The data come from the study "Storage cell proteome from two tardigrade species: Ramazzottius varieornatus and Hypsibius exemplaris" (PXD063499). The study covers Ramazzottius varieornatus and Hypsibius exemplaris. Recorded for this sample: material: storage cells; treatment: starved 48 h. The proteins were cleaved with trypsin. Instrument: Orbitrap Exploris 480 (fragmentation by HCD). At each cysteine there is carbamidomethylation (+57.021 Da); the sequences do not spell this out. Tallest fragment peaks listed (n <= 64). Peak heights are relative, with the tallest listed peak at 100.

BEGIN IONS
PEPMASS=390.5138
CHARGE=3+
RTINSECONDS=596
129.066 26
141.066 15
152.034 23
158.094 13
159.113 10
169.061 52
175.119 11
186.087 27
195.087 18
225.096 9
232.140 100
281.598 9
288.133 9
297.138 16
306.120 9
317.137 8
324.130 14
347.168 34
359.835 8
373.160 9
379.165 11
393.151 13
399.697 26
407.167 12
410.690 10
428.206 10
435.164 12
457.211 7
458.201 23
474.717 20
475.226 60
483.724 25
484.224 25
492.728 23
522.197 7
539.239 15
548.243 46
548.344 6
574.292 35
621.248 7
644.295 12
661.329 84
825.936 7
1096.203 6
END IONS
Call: GQEGHSVQDGR
Estimated probability: 99%
Modified residues: none; Chemical formula: C45H72N18O19; Error: -2.2 ppm; Cleavages seen: 9 of 10; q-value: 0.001; Source protein: ATP synthase subunit beta (RvY_01493-1, A0A1D1UKE3); Location: 71-81; Protein's organism: Ramazzottius varieornatus; Measured neutral mass: 1168.520 Da; Order not fixed by the main ion series: G1-Q2
Peaks accounted for: 175.119 = y1, 232.140 = y2, 347.168 = y3, 475.226 = y4, 574.292 = y5, 661.329 = y6, 399.697 = y7^2+, 428.206 = y8^2+, 492.728 = y9^2+, 186.087 = b2, 457.211 = y4-H2O, 458.201 = y4-NH3, 644.295 = y6-NH3, 483.724 = y9-H2O^2+, 548.243 = y10-NH3^2+, 169.061 = b2-NH3, 158.094 = a2, 195.087 = int GH, 225.096 = int HS, 306.120 = int EGH-H2O, 324.130 = int EGH, 484.224 = y9-H2O^2+ 13C